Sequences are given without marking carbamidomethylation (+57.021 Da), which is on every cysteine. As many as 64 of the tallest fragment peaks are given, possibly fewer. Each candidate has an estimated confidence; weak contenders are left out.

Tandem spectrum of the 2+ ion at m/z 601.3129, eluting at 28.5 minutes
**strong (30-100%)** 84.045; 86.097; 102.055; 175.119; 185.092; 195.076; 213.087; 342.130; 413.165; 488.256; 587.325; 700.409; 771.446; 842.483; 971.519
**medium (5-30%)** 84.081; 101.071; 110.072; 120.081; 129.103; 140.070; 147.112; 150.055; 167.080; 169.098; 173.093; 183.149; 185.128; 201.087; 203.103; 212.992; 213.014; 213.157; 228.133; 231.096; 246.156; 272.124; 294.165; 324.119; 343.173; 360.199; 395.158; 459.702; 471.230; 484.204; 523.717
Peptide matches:
#1 ETEAALVQNAR (confidence 99%)
PTMs: none
Share of listed intensity explained: 78%
Explained peaks: 175.12 -> y1, 246.16 -> y2, 360.20 -> y3, 488.26 -> y4, 587.33 -> y5, 294.17 -> y5++, 700.41 -> y6, 771.45 -> y7, 842.48 -> y8, 971.52 -> y9, 231.10 -> b2, 343.17 -> y3-NH3, 471.23 -> y4-NH3, 213.09 -> b2-H2O, 342.13 -> b3-H2O, 413.17 -> b4-H2O, 484.20 -> b5-H2O, 102.06 -> a1, 203.10 -> a2, 173.09 -> int(EA-CO), 185.13 -> int(AL), 201.09 -> int(EA), 228.13 -> int(VQ), 272.12 -> int(EAA), 84.05 -> E-H2O immonium, 86.10 -> L/I immonium, 101.07 -> Q immonium

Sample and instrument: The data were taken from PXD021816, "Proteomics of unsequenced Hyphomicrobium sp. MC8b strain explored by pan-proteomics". The sample analysed here came from Hyphomicrobium sp. MC8b. Protease used: trypsin. Instrument of acquisition: Q Exactive HF.